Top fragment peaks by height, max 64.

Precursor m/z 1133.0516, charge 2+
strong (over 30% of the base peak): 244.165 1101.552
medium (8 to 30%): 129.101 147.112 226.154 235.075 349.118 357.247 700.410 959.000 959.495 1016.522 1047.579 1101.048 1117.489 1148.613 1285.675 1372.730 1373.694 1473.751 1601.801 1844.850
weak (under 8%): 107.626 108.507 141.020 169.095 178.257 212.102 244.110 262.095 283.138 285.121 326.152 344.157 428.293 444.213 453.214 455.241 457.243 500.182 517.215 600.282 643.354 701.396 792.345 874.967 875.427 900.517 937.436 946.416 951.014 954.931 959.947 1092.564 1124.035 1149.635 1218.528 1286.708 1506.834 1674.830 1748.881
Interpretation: SM(ox)NPAFQTSHTFSIGSQALPK
Certainty: 0.99
Modified residues: oxidation on M2
Monoisotopic mass: 2264.0896 Da
Precursor mass error: -0.4 ppm
Intensity explained: 77%
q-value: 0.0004
Observed mass: 2264.089 Da
Peptide ends: one end was not made by the enzyme
Order not shown by the fragments: S1-M2, P4-A5, S13-I14, G15-Q17
Fragment assignments: 129.101: y1-H2O, 147.112: y1, 212.102: int. NP, 226.154: y2-H2O, 235.075: b2, 244.165: y2, 283.138: int. NPA, 285.121: b3-CH4SO, 344.157: int. GSQA, 349.118: b3, 357.247: y3, 428.293: y4, 500.182: b5-NH3, 517.215: b5, 643.354: y12(2+), 700.410: y7, 792.345: b7, 874.967: y16(2+), 900.517: y9, 946.416: b18-NH3(2+), 954.931: b18(2+), 959.000: y18(2+), 959.495: y18(2+) 13C, 1047.579: y10, 1101.048: precursor-CH4SO(2+), 1101.552: precursor-CH4SO(2+) 13C, 1117.489: b10, 1124.035: precursor-H2O(2+), 1148.613: y11, 1218.528: b11, 1285.675: y12, 1372.730: y13, 1473.751: y14, 1601.801: y15, 1748.881: y16, 1844.850: b18-CH4SO

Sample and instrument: Protease: trypsin. These are HCD spectra.